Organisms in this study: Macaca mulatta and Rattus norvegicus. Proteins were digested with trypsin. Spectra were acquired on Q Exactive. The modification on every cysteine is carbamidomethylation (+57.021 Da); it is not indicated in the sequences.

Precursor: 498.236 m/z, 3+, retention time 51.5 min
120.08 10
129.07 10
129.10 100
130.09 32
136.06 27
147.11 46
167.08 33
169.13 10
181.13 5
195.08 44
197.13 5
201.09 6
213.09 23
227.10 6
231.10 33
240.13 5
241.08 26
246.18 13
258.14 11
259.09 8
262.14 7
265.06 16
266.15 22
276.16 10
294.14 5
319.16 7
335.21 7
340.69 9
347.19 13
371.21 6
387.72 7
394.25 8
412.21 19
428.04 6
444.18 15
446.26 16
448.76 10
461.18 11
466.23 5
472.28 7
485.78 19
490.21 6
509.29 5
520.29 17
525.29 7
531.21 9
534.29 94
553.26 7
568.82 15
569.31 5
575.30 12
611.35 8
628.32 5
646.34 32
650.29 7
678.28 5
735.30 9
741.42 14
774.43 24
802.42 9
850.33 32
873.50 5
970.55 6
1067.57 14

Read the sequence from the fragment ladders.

Precursor record: m/z 498.236 | charge 3+ | neutral mass 1491.686 Da.

In the y series, reading runs from the C-terminus and begins at water plus a proton (19.018):
y1 147.11: +128.09 = K
y2 276.16: +129.05 = E
y3 347.19: +71.03 = A
y4 446.26: +99.07 = V
y5 575.30: +129.04 = E
y6 646.34: +71.04 = A
y7 774.43: +128.09 = K
y8 873.50: +99.07 = V
y9 970.55: +97.05 = P
The whole peptide (MH+) lies 522.14 above the last y ion, matching a gap, not read here

Reading, N- to C-terminus: <522.14>PVKAEVAEK (unresolved stretches are given as masses).

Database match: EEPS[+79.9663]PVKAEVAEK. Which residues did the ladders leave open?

The gap of 522.14 is EEPS[+79.9663], calculated 522.136.
The peptide's calculated mass is 1491.686 Da.

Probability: 0.99
Peak annotations: y1 (147.11) | y2 (276.16) | y3 (347.19) | y4 (446.26) | y5 (575.30) | y6 (646.34) | y7 (774.43) | y7++ (387.72) | y8 (873.50) | y9 (970.55) | y9++ (485.78) | y11+++ (412.21) | b2 (259.09) | y1-H2O (129.10) | y1-NH3 (130.09) | y2-H2O (258.14) | y6-H2O (628.32) | y10-H3PO4++ (520.29) | y11-H3PO4++ (568.82) | b2-H2O (241.08) | a2 (231.10) | int(PS[+79.9663]PV) (461.18)